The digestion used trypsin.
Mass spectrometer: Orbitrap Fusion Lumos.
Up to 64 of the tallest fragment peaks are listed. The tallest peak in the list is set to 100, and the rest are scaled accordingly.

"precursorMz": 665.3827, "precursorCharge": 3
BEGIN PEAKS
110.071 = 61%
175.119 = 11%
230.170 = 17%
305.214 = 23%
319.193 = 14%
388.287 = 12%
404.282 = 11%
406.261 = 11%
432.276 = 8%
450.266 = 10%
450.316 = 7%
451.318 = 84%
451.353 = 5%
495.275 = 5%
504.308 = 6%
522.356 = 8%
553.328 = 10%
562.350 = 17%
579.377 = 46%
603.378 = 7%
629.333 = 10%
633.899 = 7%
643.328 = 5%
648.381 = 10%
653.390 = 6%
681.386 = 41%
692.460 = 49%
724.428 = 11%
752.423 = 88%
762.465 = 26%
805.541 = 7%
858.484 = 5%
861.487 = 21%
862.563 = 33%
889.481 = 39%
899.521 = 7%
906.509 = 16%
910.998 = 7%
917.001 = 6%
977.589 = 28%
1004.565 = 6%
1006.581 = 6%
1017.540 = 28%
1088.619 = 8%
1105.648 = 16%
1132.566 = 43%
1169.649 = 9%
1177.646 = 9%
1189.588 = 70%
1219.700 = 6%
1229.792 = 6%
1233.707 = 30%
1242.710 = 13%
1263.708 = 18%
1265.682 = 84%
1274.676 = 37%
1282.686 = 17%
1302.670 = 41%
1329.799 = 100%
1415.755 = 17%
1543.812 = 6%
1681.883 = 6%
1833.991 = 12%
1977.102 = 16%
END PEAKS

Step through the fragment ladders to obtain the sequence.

Precursor m/z 665.3827, charge 3+, neutral mass 1993.126 Da.

Here is the y series, read from the C-terminus and starting from water plus a proton (19.018):
y1 451.318: +432.300 = K(+304.21)
y2 579.377: +128.059 = Q
y3 692.460: +113.083 = L/I
y4 805.541: +113.081 = L/I
y5 862.563: +57.022 = G
y6 977.589: +115.026 = tentatively D
y7 1105.648: +128.059 = Q
y8 1242.710: +137.062 = H
Last y -> MH+ (whole peptide): 751.42 = a gap, left open

From the N-terminus, the b series, with one proton (1.007) as its origin:
b1 406.261: +405.254 = T with the terminal +304.21
b2 553.328: +147.067 = F
b3 681.386: +128.058 = Q
b4 752.423: +71.037 = A
b5 889.481: +137.058 = H
b6 1017.540: +128.059 = Q
b7 1132.566: +115.026 = tentatively D
b8 1189.588: +57.022 = G
b9 1302.670: +113.082 = L/I
b10 1415.755: +113.085 = L/I
b11 1543.812: +128.057 = Q
(MH+ - H2O) less the final b ion: 432.31 = K(+304.21)

These singly charged ions give only part of the sequence: [TMTpro]-TFQAHQ{115.026}GLLQK[TMTpro]. Mass does not tell L from I, so L stands for either.

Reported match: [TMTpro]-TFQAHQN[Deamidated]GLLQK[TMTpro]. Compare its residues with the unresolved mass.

N[Deamidated] weighs 115.027, for the gap of 115.026.
Total: 1993.124 Da calculated, 1993.126 Da from the precursor.

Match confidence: very strong
Annotated peaks: H immonium 110.071 | whole tag 305.214 | b1+ 406.261 | y1+ 451.318 | b2+ 553.328 | y2-NH3+ 562.350 | y2+ 579.377 | b9-NH3++ 643.328 | a3+ 653.390 | b3+ 681.386 | y3+ 692.460 | a4+ 724.428 | b4+ 752.423 | y4+ 805.541 | a5+ 861.487 | y5+ 862.563 | b5+ 889.481 | y6+ 977.589 | b6+ 1017.540 | y7-NH3+ 1088.619 | y7+ 1105.648 | b7+ 1132.566 | b8+ 1189.588 | y8+ 1242.710 | a9+ 1274.676 | b9+ 1302.670 | b10+ 1415.755 | b11+ 1543.812